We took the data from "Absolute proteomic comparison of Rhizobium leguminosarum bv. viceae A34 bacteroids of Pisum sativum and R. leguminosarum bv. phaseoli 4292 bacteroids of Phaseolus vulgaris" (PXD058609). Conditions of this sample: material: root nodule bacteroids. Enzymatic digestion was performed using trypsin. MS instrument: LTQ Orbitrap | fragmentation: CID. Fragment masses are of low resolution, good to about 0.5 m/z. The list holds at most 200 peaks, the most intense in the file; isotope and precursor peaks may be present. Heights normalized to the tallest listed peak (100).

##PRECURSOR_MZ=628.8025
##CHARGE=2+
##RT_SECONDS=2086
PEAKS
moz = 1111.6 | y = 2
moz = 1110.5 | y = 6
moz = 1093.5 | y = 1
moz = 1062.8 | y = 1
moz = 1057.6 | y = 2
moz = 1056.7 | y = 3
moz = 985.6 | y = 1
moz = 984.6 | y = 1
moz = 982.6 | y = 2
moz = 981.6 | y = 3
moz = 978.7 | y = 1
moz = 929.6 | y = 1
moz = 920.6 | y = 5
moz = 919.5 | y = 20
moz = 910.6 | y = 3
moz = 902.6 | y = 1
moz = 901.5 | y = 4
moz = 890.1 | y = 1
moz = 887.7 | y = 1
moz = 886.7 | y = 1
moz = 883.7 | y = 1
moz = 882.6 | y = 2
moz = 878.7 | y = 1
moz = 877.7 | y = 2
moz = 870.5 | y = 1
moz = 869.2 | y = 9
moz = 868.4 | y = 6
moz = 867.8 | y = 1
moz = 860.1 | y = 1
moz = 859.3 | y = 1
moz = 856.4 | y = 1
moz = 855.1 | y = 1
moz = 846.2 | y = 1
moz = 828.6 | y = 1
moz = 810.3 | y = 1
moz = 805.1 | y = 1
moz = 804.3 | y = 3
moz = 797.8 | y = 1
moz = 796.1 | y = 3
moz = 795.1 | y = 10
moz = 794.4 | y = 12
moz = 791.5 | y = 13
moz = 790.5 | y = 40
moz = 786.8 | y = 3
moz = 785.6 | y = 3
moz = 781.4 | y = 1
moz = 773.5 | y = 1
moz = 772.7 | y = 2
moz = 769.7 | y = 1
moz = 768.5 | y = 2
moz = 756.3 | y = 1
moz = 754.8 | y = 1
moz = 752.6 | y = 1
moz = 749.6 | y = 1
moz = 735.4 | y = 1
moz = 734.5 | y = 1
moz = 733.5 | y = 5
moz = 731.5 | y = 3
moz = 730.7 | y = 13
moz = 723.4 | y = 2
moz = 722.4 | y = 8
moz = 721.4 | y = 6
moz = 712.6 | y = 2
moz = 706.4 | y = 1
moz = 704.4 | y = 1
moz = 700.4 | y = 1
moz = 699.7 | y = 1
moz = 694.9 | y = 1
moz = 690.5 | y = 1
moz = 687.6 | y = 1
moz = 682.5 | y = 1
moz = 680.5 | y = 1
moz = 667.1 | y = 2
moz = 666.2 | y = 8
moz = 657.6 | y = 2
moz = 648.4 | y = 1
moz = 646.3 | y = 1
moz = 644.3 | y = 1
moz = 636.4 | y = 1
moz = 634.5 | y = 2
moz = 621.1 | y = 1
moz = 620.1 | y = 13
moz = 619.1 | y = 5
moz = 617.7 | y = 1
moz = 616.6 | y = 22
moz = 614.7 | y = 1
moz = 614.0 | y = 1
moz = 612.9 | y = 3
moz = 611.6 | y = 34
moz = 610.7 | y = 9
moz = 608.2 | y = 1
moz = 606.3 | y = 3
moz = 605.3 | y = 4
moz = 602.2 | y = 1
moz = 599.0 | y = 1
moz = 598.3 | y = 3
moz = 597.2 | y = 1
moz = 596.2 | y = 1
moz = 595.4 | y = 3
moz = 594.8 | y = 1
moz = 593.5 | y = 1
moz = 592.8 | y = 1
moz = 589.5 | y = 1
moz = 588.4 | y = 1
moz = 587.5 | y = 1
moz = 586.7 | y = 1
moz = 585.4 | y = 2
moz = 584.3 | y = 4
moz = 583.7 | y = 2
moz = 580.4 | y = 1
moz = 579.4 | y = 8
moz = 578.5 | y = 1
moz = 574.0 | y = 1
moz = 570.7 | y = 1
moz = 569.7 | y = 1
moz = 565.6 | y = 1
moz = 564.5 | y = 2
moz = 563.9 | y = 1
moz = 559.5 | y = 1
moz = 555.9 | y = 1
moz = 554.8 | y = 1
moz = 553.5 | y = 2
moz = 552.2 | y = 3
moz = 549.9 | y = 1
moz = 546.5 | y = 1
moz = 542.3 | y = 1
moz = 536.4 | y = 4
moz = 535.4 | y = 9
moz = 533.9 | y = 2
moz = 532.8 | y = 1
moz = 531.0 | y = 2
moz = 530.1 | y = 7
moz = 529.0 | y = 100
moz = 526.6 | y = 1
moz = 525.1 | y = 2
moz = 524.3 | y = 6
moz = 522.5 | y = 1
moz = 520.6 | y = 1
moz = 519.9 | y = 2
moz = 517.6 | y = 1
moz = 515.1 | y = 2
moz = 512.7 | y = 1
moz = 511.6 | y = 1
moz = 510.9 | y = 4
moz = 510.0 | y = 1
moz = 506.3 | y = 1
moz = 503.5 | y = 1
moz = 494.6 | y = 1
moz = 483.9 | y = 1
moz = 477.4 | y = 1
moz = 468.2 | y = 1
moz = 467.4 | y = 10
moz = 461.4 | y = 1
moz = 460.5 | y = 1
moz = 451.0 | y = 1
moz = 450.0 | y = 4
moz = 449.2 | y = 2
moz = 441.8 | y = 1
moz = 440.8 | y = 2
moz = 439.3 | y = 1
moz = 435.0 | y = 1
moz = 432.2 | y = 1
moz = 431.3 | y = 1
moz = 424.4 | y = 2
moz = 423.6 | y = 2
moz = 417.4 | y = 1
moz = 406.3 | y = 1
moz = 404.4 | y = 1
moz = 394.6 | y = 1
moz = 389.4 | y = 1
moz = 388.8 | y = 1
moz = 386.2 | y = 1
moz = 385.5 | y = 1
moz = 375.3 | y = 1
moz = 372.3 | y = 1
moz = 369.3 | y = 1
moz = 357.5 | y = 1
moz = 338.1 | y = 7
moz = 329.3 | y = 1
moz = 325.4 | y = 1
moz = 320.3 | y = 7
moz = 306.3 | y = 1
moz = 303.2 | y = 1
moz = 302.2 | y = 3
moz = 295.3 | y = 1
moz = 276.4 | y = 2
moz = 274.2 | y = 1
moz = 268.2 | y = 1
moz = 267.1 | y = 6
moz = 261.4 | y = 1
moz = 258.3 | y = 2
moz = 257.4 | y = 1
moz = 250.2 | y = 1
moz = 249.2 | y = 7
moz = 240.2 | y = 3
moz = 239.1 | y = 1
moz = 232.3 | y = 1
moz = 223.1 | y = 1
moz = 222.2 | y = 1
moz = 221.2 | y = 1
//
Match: AEHEGVVC[Carbamidomethyl]VEK
Chance of being right: 0.99
Modified residues: carbamidomethylation on C8
Chemical formula: C52H85N15O19S
Calculated monoisotopic mass: 1255.5867 Da
Error: +3.0 ppm
Explained intensity: 44%
Backbone bonds with an ion: 8 of 10
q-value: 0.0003
Protein: Dihydrolipoyl dehydrogenase (lpdA, A0A8G2MRL0)
Taxon: Rhizobium leguminosarum
Measured neutral mass: 1255.590 Da
Marked peaks:
276.4  y2
320.3  b3-H2O
338.1  b3
467.4  b4
468.2  b4 iso1
524.3  b5
529.0  y9^2
535.4  y4
536.4  y4 iso1
605.3  b6-H2O
620.1  precursor-H2O^2
722.4  b7
723.4  b7 iso1
733.5  y6
734.5  y6 iso1
790.5  y7
791.5  y7 iso1
882.6  b8
883.7  b8 iso1
901.5  y8-H2O
902.6  y8-H2O iso1
919.5  y8
920.6  y8 iso1
981.6  b9
982.6  b9 iso1
1110.5  b10
1111.6  b10 iso1